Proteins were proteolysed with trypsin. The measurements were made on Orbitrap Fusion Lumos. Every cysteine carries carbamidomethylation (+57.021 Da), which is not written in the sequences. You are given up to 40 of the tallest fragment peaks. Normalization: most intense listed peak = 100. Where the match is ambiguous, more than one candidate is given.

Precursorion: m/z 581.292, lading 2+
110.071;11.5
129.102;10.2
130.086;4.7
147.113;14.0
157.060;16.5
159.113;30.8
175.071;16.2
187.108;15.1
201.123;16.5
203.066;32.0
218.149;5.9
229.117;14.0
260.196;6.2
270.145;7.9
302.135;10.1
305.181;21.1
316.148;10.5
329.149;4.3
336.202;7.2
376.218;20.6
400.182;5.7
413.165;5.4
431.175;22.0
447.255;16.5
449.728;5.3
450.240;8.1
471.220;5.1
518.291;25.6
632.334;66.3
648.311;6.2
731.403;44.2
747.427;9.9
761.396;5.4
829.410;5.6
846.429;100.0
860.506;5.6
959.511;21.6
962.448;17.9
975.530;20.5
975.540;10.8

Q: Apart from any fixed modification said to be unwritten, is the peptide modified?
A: None.

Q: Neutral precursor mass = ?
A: Evaluating 2 × (m/z − 1.00728) gives 1160.569 Da.

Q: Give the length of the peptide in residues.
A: 12 residues in total.

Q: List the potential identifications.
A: SDIDVNAAASAK
Reliability: 99%

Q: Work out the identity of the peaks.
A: {"129.10": "y1-H2O", "130.09": "y1-NH3", "147.11": "y1", "175.07": "a2", "201.12": "y2-NH3", "203.07": "b2", "218.15": "y2", "229.12": "int. DI", "305.18": "y3", "316.15": "b3", "376.22": "y4", "400.18": "int. DVNA", "413.17": "b4-H2O", "431.18": "b4", "447.26": "y5", "518.29": "y6", "632.33": "y7", "731.40": "y8", "829.41": "y9-NH3", "846.43": "y9", "959.51": "y10"}